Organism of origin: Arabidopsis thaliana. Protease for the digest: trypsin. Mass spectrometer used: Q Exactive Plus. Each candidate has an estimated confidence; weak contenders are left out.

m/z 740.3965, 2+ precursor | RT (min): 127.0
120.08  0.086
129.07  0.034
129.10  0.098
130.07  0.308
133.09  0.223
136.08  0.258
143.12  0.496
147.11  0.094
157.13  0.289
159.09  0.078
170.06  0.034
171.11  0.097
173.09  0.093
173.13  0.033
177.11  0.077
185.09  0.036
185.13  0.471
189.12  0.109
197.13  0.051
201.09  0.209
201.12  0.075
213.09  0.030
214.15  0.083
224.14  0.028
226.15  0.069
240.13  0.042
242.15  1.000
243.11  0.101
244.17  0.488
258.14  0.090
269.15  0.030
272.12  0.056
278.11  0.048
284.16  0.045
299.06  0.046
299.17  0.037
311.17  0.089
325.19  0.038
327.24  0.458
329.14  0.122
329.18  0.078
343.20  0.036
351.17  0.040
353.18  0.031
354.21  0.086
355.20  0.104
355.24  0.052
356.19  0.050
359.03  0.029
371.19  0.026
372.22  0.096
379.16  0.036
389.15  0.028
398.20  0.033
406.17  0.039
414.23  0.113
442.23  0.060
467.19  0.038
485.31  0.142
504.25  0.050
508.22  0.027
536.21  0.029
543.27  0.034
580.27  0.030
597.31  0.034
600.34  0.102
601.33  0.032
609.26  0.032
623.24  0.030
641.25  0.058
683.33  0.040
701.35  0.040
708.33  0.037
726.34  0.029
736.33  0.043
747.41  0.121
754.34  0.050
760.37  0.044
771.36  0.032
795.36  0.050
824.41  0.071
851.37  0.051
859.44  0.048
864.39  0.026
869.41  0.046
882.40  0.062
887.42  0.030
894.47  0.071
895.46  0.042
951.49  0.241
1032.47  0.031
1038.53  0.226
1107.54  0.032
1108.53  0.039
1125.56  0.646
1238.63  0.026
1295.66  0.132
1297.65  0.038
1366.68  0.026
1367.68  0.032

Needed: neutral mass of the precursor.
The m/z less the proton mass (1.00728), all multiplied by 2, is 1478.778 Da.

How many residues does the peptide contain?
Length: 14 residues.

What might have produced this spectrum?
LAGISSGFFDLQPK [0.99]

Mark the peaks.
b3 at 242.15, y10 at 1125.56, GI-CO internal at 143.12, y2 at 244.17, b2 at 185.13, a4 at 327.24, a2 at 157.13, y8 at 951.49, y9 at 1038.53, y4 at 485.31, y12 at 1295.66, y6 at 747.41, y3-NH3 at 355.20, y5 at 600.34, y1-H2O at 129.10, GI internal at 171.11, y3 at 372.22, y1 at 147.11, GIS internal at 258.14, imm F at 120.08, y3-H2O at 354.21, a3 at 214.15, AGIS internal at 329.18, IS internal at 201.12, y7 at 894.47, y2-H2O at 226.15, b4 at 355.24, FDLQ internal at 504.25, GIS-H2O internal at 240.13, y10-NH3 at 1108.53, GFFD internal at 467.19, SSGF internal at 379.16, AG internal at 129.07, IS-CO internal at 173.13, y10-H2O at 1107.54, b3-H2O at 224.14, y11 at 1238.63

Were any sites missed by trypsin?
The peptide contains none.

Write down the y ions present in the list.
y1, y2, y3, y4, y5, y6, y7, y8, y9, y10, y11 and y12.

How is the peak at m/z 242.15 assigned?
Assignment for m/z 242.15: b3, i.e. the first 3 residues (LAG), charge 1+.

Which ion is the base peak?
You are looking at b3 at m/z 242.15, which corresponds to the first 3 residues (LAG), charge 1+.